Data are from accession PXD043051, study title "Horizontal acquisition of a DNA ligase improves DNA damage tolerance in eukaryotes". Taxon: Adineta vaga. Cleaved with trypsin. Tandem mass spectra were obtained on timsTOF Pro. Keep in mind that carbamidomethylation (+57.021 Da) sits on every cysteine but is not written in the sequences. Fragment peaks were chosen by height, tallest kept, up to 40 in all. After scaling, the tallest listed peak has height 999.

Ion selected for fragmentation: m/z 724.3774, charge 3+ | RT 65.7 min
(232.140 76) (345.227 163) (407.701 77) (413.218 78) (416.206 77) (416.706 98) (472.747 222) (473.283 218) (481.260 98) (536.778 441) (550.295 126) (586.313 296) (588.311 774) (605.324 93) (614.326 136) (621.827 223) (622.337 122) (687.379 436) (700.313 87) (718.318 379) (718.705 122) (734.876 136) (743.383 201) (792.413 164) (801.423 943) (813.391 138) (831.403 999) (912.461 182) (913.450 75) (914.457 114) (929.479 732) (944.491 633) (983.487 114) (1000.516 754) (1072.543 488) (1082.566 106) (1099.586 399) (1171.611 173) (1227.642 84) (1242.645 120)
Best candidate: KAACDATLLQVAQNVDQIGR
ID confidence: 99%
Modified residues: only the fixed ones | Precursor error: -2.8 ppm | Intensity explained: 91% | Backbone bonds with an ion: 12 of 19 | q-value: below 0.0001 | Observed mass: 2170.110 Da | Stretches of unproven order: K1-T7, G19-R20
Assignments:
232.14	y(2)
345.23	y(3)
416.21	b(8)++
472.75	b(9)++
473.28	y(4)
536.78	b(10)++
550.30	y(10)++
586.31	b(11)++
588.31	y(5)
605.32	y(11)-H2O++
614.33	y(11)++
621.83	b(12)++
687.38	y(6)
700.31	b(7)-H2O
718.32	b(7)
718.71	prec-NH3+++
792.41	b(15)++
801.42	y(7)
813.39	b(8)-H2O
831.40	b(8)
912.46	y(8)-NH3
929.48	y(8)
944.49	b(9)
983.49	y(9)-NH3
1000.52	y(9)
1072.54	b(10)
1082.57	y(10)-NH3
1099.59	y(10)
1171.61	b(11)
1227.64	y(11)
1242.65	b(12)